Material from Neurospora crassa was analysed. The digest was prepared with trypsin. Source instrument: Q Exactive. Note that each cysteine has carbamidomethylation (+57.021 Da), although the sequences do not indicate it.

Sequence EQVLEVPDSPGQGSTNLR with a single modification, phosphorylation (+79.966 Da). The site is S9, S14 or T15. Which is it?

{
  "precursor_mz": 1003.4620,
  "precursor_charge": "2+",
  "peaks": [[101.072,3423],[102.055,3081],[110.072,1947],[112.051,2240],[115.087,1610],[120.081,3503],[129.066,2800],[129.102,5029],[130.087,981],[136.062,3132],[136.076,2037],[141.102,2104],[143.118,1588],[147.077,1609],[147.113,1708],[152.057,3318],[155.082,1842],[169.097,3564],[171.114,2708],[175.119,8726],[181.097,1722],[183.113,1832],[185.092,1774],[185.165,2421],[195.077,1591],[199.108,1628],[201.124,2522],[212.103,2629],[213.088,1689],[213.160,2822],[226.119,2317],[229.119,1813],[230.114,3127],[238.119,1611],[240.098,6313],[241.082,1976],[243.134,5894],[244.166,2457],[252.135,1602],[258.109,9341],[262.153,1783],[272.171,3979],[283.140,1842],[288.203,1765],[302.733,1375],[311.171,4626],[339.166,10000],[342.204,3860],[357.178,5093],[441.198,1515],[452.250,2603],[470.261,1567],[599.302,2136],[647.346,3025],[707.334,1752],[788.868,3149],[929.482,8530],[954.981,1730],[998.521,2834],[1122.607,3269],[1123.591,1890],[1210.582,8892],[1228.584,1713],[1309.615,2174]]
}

Site = S9; peptide = EQVLEVPDS(+79.97)PGQGSTNLR. y6 at 647.346 and y9 at 929.482: consistent with S9, not with S14. Localization to S9 is in line with y6 at 647.346 and y9 at 929.482; localization to T15 is not.

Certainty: near certain, 99%
Matched peaks: 175.119 y1; 288.203 y2; 647.346 y6; 929.482 y9; 258.109 b2; 357.178 b3; 470.261 b4; 599.302 b5; 1210.582 y12-H3PO4; 240.098 b2-H2O; 241.082 b2-NH3; 339.166 b3-H2O; 452.250 b4-H2O; 102.055 a1; 230.114 a2; 155.082 PG internal; 185.092 PD-CO internal; 185.165 VL-CO internal; 201.124 EV-CO internal; 213.088 PD internal; 213.160 VL internal; 229.119 EV internal; 243.134 LE internal; 283.140 PGQ internal; 342.204 VLE internal; 441.198 EVPD internal; 101.072 imm Q